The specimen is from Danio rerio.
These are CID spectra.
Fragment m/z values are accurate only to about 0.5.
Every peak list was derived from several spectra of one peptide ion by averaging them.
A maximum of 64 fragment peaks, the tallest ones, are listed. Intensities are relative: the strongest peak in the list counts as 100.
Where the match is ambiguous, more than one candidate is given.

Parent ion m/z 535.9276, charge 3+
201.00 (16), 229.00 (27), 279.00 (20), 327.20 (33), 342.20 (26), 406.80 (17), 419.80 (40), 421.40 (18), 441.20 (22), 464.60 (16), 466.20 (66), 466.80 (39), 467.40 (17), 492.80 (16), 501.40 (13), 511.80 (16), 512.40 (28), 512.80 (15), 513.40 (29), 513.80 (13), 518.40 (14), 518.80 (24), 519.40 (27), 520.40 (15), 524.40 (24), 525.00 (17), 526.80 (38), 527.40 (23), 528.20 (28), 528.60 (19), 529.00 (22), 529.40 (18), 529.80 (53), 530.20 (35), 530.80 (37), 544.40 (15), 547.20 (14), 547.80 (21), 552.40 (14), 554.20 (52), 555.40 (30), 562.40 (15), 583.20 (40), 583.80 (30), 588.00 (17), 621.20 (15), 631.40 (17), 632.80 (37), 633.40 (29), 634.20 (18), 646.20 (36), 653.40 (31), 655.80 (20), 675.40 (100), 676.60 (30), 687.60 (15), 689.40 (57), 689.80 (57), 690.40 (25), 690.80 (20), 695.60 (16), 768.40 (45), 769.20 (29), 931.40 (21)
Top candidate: DLLVAYYDVDYEK
Posterior probability: 99%
Mods: none | Elemental formula: C75H108N14O25 | Bond coverage: 8 of 12
Peak labels: 327.20 = y5^2, 342.20 = b3, 419.80 = b7^2, 466.20 = y7^2, 512.40 = b5, 526.80 = b9^2, 530.20 = prec-H2O^3, 547.80 = y8^2, 554.20 = y4, 583.20 = y9^2, 632.80 = y10^2, 653.40 = y5, 675.40 = b6, 676.60 = b6 13C, 689.80 = y11^2, 768.40 = y6, 931.40 = y7